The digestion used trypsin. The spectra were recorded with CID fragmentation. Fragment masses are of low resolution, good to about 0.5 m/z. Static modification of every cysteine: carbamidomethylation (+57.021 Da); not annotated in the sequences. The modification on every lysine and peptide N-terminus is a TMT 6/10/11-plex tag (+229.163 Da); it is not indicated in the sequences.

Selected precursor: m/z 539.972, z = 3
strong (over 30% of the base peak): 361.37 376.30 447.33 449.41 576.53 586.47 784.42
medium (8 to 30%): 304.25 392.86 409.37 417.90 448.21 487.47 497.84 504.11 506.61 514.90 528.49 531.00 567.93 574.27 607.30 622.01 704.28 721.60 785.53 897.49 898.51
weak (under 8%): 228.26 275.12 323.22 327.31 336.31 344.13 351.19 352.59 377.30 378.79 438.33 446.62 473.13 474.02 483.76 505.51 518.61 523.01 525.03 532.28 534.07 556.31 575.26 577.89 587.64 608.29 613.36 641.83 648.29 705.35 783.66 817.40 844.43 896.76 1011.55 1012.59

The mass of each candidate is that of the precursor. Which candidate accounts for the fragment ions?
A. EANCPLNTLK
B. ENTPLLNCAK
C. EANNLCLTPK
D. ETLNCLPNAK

B, i.e. ENTPLLNCAK.

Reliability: 99%
Annotation: y3(2+) = 304.25, y4(2+) = 361.37, y1 = 376.30, y1 M+1 = 377.30, b5(2+) = 392.86, y5(2+) = 417.90, y2 = 447.33, y2 M+1 = 448.21, b6(2+) = 449.41, b7(2+) = 506.61, y7(2+) = 523.01, p-H2O(3+) = 534.07, b3 = 574.27, b3 M+1 = 575.26, b8(2+) = 586.47, y3 = 607.30, y3 M+1 = 608.29, b9(2+) or y9-NH3(2+) = 622.01, y4-NH3 = 704.28, y4-NH3 M+1 = 705.35, b5 = 784.42, b5 M+1 = 785.53, y5-NH3 = 817.40, b6 = 897.49, b6 M+1 = 898.51, b7 = 1011.55, b7 M+1 = 1012.59